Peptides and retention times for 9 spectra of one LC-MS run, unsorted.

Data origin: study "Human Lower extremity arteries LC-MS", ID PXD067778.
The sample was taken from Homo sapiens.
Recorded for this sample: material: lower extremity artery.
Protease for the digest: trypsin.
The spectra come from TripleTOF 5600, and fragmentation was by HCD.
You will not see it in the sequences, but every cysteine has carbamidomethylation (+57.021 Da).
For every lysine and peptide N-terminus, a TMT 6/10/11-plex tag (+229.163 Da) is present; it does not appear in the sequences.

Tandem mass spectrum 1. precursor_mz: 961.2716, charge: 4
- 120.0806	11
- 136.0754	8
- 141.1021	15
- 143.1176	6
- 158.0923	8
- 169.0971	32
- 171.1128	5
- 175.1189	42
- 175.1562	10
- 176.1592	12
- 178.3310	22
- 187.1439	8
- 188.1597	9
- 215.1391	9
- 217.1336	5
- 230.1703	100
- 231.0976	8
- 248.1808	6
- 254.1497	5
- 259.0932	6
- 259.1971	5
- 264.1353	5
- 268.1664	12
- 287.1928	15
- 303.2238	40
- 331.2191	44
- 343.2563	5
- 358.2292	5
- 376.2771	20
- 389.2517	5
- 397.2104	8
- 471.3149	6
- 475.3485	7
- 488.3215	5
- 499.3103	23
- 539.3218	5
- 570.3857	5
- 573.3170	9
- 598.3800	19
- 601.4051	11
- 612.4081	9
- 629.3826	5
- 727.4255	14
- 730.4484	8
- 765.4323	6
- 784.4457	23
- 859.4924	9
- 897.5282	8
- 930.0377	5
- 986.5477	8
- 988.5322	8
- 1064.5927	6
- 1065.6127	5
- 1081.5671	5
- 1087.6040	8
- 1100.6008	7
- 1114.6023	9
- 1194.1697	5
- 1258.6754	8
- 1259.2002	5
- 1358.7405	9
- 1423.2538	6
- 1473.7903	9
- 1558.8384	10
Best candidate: TPAVEGLTEAEEEELRAELTKVEEEIVTLR - 0.99
Explained peaks: y1-NH3 158.0923, y1 175.1189, cleaved tag 230.1703, int. PAV 268.1664, a1 303.2238, b1 331.2191, y3 389.2517, int. PAVE 397.2104, a3 471.3149, y4 488.3215, b3 499.3103, a4 570.3857, b4 598.3800, y5 601.4051, b5 727.4255, y6 730.4484, b6 784.4457, y7 859.4924, b7 897.5282, y14²⁺ 930.0377, y8 988.5322, y9 1087.6040
RT (min): 91.3

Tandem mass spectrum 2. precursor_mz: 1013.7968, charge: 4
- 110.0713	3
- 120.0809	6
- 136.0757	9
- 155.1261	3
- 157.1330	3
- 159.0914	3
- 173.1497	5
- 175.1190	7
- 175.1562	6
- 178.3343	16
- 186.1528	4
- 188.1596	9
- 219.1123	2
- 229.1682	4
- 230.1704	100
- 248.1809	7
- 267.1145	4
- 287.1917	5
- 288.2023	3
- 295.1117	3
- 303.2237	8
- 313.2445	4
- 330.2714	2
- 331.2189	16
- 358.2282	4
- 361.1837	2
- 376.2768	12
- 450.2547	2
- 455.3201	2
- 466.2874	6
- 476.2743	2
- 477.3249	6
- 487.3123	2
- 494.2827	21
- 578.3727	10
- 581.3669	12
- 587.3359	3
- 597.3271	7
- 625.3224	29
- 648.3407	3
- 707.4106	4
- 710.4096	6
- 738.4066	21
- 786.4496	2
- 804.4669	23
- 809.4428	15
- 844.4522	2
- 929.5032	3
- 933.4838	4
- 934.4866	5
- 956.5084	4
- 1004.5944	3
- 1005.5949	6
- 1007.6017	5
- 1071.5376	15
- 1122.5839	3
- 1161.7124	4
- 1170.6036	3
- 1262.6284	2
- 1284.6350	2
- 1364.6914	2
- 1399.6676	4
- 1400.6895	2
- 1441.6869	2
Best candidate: TYMLAFDVNDEKNWGLSVYADKPETTK - 0.99
Explained peaks: immonium F 120.0809, immonium Y 136.0757, immonium W 159.0914, int. AF 219.1123, cleaved tag 230.1704, int. YM-CO 267.1145, int. YM 295.1117, a1 303.2237, b1 331.2189, y1 376.2768, int. KP 455.3201, a2 466.2874, b2-H2O 476.2743, y2 477.3249, b2 494.2827, y3 578.3727, y6²⁺ 581.3669, a3 597.3271, b3 625.3224, y4 707.4106, a4 710.4096, b4 738.4066, y5-H2O 786.4496, y5 804.4669, b5 809.4428, b12-H2O²⁺ 934.4866, b6 956.5084, b7 1071.5376, y6 1161.7124, b8 1170.6036, b9 1284.6350, b10 1399.6676
RT (min): 79.9

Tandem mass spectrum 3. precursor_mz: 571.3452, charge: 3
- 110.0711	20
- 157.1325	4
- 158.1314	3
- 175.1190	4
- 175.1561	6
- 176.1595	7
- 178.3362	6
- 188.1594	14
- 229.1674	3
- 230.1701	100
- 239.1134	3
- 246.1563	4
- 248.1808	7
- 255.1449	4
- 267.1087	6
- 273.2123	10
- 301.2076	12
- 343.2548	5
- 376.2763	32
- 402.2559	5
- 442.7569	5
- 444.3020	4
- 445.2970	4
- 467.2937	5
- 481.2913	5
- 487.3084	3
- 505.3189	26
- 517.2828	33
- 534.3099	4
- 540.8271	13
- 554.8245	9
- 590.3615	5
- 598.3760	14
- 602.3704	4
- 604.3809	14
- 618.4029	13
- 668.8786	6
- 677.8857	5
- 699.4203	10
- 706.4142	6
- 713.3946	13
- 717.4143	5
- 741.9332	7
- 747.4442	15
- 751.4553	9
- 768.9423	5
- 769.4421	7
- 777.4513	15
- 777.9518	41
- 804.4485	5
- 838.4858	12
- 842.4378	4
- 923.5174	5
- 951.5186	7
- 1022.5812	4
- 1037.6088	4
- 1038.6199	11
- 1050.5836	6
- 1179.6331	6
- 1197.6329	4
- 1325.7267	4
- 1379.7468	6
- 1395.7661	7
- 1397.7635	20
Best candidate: ATDKSFVEK - 0.99
Explained peaks: cleaved tag 230.1701, a1 273.2123, b1 301.2076, y1 376.2763, b2 402.2559, b5²⁺ 481.2913, y2-H2O 487.3084, y2 505.3189, b3 517.2828, b6²⁺ 554.8245, y6²⁺ 598.3760, b8²⁺ 668.8786, y8²⁺ 706.4142, y4 751.4553, y5 838.4858
RT (min): 44.3

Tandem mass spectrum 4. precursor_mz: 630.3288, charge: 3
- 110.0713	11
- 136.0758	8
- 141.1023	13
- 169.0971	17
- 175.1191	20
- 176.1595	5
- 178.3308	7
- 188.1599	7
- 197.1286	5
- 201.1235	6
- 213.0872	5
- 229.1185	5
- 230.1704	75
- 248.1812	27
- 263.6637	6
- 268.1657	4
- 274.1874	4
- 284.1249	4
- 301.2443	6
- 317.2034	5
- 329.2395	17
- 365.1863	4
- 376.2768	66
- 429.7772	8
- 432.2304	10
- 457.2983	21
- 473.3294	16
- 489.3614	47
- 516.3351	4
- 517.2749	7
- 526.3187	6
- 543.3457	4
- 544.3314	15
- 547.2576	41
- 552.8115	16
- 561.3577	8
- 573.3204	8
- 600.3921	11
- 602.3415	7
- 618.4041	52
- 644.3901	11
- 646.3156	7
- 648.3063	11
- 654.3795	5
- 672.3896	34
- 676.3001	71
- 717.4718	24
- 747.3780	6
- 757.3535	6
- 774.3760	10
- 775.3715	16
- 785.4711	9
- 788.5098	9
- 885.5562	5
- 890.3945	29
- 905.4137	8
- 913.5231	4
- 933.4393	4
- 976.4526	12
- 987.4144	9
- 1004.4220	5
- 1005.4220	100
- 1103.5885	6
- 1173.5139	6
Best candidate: VQSQLQAMQENVER - 0.99
Explained peaks: y1 175.1191, cleaved tag 230.1704, a1 301.2443, b1 329.2395, b2 457.2983, a3 516.3351, y4 517.2749, b3-H2O 526.3187, b3 544.3314, a4 644.3901, y5 646.3156, b4-H2O 654.3795, b4 672.3896, y6-NH3 757.3535, y6 774.3760, b5 785.4711, y7 905.4137, y8 976.4526
RT (min): 59.3

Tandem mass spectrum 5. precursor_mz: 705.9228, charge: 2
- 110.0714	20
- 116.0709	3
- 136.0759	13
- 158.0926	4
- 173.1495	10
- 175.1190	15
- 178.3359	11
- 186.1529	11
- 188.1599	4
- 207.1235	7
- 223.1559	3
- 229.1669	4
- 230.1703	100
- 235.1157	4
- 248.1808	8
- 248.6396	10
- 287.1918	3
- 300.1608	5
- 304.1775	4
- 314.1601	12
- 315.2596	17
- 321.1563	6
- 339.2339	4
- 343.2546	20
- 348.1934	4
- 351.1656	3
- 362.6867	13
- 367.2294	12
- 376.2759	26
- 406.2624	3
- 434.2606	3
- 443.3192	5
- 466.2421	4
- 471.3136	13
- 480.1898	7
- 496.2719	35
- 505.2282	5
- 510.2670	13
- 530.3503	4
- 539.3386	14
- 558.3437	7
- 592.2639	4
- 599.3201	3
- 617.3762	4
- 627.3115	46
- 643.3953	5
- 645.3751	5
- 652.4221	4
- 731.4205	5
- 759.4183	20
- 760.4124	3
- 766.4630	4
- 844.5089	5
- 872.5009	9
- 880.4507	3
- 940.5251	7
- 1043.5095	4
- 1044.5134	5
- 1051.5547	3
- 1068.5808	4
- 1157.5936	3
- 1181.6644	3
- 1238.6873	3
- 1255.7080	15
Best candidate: LQSSNLYK - 0.99
Explained peaks: immonium Y 136.0759, cleaved tag 230.1703, a1 315.2596, b1 343.2546, y1 376.2759, a2 443.3192, b2 471.3136, a3 530.3503, y2 539.3386, b3 558.3437, a4 617.3762, b4 645.3751, y3 652.4221, a5 731.4205, b5 759.4183, y4 766.4630, a6 844.5089, b6 872.5009, y6 940.5251, y7-NH3 1051.5547, y7 1068.5808
Probable co-eluting peptide: HEMPPHIYAIADTAYR, charge 3, m/z 705.36; its peaks: y1 175.1190, b2 496.2719, y4 510.2670, b3 627.3115, y8 880.4507, y9 1043.5095
RT (min): 50.7

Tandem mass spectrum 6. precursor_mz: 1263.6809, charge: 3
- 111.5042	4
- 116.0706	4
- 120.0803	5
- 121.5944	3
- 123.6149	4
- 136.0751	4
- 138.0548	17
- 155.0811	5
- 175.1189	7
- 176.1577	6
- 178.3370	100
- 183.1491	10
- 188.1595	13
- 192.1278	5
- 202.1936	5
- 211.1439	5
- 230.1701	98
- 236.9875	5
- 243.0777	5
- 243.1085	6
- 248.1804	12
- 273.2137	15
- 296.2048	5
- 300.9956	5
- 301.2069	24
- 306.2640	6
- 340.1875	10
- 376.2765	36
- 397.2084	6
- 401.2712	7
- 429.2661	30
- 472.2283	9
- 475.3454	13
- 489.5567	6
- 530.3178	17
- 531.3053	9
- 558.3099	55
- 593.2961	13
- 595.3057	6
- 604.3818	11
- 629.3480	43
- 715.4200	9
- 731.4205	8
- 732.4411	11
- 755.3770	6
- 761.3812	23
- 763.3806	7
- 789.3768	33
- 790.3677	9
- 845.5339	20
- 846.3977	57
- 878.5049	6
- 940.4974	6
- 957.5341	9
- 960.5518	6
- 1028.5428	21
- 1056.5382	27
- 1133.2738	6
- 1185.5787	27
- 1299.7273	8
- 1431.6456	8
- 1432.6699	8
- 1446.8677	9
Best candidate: AQEACGPLEMDSALSVVQNLEKDLQEVK - 0.90
Explained peaks: int. GP 155.0811, int. PL-CO 183.1491, int. PL 211.1439, cleaved tag 230.1701, int. QN 243.1085, a1 273.2137, b1 301.2069, int. PLE 340.1875, y1 376.2765, int. GPLE 397.2084, a2 401.2712, b2 429.2661, y2 475.3454, a3 530.3178, b3 558.3099, y3 604.3818, b4 629.3480, y4-NH3 715.4200, y4 732.4411, a5 761.3812, b5 789.3768, y5 845.5339, b6 846.3977, y6 960.5518, a8 1028.5428, b8 1056.5382, b9 1185.5787, b11 1431.6456, y8 1446.8677
RT (min): 91.6

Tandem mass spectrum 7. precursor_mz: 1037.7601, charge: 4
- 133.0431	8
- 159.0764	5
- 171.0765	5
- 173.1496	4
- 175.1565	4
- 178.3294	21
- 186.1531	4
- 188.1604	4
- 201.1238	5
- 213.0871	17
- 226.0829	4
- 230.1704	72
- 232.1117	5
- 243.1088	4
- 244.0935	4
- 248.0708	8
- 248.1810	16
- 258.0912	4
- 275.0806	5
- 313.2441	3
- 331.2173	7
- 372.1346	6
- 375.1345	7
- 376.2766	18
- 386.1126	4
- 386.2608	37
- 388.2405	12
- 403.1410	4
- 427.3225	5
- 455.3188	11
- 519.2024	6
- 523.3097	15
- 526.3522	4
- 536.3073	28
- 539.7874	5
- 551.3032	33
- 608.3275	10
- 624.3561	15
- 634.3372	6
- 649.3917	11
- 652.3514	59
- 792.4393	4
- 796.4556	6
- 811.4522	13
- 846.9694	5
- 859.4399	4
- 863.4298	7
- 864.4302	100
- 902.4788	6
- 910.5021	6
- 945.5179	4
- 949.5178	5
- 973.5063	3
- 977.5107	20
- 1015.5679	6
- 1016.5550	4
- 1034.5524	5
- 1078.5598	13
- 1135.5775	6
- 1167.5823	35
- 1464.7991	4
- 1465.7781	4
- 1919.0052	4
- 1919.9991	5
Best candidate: TGYTPDITGTSCVDLNECNQAPKPCNFICK - 0.99
Explained peaks: immonium C(cam) 133.0431, int. TG 159.0764, int. PD 213.0871, int. NE-H2O 226.0829, cleaved tag 230.1704, int. NQ 243.1088, int. NE 244.0935, int. SC 248.0708, int. PC 258.0912, int. CN 275.0806, b1 331.2173, int. PCN 372.1346, int. CVD 375.1345, y1 376.2766, b2 388.2405, int. CNQ 403.1410, int. PK-CO 427.3225, int. PK 455.3188, int. PCNF 519.2024, a3 523.3097, int. APK 526.3522, y2 536.3073, b3 551.3032, a4 624.3561, b4-H2O 634.3372, y3 649.3917, b4 652.3514, y4 796.4556, y9²⁺ 811.4522, y10²⁺ 846.9694, b6 864.4302, y11-NH3²⁺ 902.4788, y5 910.5021, a7 949.5178, int. PKPCNF 973.5063, b7 977.5107, b8 1078.5598, b9 1135.5775, y7 1167.5823
RT (min): 68.5

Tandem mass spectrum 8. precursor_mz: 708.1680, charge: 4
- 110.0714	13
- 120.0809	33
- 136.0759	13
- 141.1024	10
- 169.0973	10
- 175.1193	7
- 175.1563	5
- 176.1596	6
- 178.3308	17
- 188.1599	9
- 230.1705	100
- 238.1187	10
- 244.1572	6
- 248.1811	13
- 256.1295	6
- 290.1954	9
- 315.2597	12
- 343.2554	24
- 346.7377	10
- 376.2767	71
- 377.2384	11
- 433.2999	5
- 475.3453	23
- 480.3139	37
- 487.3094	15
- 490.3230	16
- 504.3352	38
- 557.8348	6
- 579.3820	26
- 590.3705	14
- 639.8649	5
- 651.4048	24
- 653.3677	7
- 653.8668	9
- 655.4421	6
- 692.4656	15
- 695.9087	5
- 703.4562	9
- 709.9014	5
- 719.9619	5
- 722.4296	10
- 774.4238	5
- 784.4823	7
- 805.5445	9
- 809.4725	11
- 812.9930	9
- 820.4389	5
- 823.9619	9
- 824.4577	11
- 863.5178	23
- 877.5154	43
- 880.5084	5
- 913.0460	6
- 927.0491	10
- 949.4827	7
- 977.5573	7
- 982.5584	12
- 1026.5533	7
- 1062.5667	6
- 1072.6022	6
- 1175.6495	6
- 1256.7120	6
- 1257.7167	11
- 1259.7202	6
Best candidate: LHVLLFKEEGEVPASAFQK - 0.99
Explained peaks: immonium H 110.0714, immonium F 120.0809, int. PA-CO 141.1024, int. PA 169.0973, cleaved tag 230.1705, int. PAS-H2O 238.1187, y2-NH3²⁺ 244.1572, int. PAS 256.1295, b3²⁺ 290.1954, a1 315.2597, b1 343.2554, b4²⁺ 346.7377, y1 376.2767, b2 480.3139, y2-NH3 487.3094, y2 504.3352, b3 579.3820, y3 651.4048, b7²⁺ 655.4421, b4 692.4656, b8²⁺ 719.9619, b9²⁺ 784.4823, b5 805.5445, y5 809.4725, b10²⁺ 812.9930, b11²⁺ 877.5154, y6 880.5084, b12²⁺ 927.0491, y7 977.5573
RT (min): 68.7

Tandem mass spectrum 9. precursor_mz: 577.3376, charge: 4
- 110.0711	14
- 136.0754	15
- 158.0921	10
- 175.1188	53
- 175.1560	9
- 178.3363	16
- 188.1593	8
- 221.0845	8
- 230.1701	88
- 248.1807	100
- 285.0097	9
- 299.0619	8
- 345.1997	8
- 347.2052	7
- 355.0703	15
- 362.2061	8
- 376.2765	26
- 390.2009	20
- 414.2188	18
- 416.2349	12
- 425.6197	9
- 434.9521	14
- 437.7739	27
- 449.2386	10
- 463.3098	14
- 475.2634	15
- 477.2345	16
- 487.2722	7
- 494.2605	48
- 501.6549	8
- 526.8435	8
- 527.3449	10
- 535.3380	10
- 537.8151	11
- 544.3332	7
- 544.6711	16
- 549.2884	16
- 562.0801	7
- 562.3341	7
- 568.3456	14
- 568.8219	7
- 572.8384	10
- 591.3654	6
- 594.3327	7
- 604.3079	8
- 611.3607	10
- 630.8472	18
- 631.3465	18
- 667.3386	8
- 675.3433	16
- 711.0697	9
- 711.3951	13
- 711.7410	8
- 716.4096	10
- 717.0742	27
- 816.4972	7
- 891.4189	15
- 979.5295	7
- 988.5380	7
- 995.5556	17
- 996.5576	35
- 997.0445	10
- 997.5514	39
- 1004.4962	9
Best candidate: TKKQELSEAEQATR - 0.99
Explained peaks: y1-NH3 158.0921, y1 175.1188, cleaved tag 230.1701, y3 347.2052, b5³⁺ 434.9521, y4 475.2634, b7³⁺ 501.6549, b8³⁺ 544.6711, b9³⁺ 568.3456, parent-H2O⁴⁺ 572.8384, y5 604.3079, b10³⁺ 611.3607, y6 675.3433, b8²⁺ 816.4972, y8 891.4189, y9 1004.4962
RT (min): 41.1